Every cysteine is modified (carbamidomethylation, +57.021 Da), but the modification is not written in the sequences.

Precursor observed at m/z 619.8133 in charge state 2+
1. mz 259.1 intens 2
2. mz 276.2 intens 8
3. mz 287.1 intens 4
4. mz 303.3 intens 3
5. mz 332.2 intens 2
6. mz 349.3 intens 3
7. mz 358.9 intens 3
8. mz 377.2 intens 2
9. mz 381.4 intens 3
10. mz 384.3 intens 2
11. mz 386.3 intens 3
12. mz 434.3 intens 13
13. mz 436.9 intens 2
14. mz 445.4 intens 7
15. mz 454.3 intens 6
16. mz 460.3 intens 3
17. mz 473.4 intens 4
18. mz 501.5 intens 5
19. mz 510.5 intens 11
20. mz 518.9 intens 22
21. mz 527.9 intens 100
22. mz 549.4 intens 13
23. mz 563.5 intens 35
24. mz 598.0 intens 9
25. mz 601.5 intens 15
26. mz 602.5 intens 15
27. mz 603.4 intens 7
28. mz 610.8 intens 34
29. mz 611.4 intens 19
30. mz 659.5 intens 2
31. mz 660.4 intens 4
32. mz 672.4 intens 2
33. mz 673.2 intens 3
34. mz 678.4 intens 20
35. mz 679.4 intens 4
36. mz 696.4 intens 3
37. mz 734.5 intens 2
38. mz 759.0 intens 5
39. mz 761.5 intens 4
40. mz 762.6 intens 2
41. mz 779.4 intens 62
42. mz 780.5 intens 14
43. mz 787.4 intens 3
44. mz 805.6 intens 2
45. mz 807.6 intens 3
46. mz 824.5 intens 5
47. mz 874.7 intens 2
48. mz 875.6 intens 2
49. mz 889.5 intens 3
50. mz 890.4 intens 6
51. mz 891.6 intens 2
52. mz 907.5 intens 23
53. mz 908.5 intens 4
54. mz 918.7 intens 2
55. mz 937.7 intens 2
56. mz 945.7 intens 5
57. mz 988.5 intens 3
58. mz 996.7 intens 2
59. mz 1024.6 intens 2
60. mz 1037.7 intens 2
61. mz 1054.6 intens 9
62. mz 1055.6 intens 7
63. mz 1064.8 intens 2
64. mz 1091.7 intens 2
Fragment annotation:
303.3  y2 +KR
434.3  y3 +M
549.4  y4 +D
678.4  y5 +E
779.4  y6 +T
907.5  y7 +Q
454.3  y7^2
1054.6  y8 +F
527.9  y8^2
563.5  y9^2 +A
332.2  b3 +LAF
460.3  b4 +Q
805.6  b7 +TED
660.4  y5-18
889.5  y7-18
890.4  y7-17
518.9  y8-18^2
672.4  b6-18
787.4  b7-18
610.8  precursor-18^2
679.4  y5 iso1
780.5  y6 iso1
891.6  y7-17 iso1
1055.6  y8 iso1
Peptide: LAFQTEDMKR
How sure: almost certain
Modified residues: none | Formula: C53H87N15O17S | Theoretical neutral mass: 1237.6125 Da | Explained intensity: 68% | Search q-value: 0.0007 | Residues whose order the peaks leave open: K9-R10

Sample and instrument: organism=Staphylococcus aureus subsp. aureus str. Newman. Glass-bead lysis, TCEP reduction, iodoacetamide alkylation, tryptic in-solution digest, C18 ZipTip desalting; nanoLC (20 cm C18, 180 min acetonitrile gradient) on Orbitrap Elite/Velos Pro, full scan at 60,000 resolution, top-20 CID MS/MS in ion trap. Sample conditions: strain: Newman; material: cells; medium: chemically defined medium without methionine; treatment: methionine addition after methionine deprivation; dose: 10 mM methionine. The protease used was trypsin. Fragment tolerance: 0.5 m/z.